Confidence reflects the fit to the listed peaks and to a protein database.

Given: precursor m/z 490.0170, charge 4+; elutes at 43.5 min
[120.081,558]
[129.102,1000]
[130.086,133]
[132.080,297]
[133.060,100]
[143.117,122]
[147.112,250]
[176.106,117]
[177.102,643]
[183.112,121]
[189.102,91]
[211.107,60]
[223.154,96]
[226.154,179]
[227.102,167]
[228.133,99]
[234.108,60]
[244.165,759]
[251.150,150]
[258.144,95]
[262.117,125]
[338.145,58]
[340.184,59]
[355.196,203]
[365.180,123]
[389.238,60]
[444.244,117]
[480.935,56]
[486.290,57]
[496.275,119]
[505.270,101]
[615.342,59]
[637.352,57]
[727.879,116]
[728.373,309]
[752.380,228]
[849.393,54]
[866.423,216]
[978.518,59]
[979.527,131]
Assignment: (cam)-FGIKPEIHHIFHAEPK (0.35); else none of these (0.65)
Precursor neutral mass: 1956.039 Da
Ion assignments: 120.081 is imm(F), 129.102 is y1-H2O, 130.086 is y1-NH3, 147.112 is y1, 177.102 is a1, 223.154 is int(IH-CO), 226.154 is y2-H2O, 227.102 is int(PE), 244.165 is y2, 251.150 is int(IH), 262.117 is b2, 338.145 is int(HAE), 340.184 is int(PEI), 355.196 is y3-H2O, 444.244 is y4, 505.270 is b12(3+), 615.342 is b10(2+), 727.879 is y12(2+), 728.373 is y6, 978.518 is y8, 979.527 is b8

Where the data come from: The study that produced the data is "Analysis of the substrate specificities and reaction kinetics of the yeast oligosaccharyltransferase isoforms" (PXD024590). The analysed material came from Saccharomyces cerevisiae. Conditions of this sample: strain: BY4742 derivative; material: purified oligosaccharyltransferase complex; genotype: OST3 complex only (ost6 deletion, OST3 overexpression, OST4-1D4 tag); extract: tryptic peptides, EndoH deglycosylated. enzyme=trypsin. Note that the data were acquired on Q Exactive with HCD fragmentation.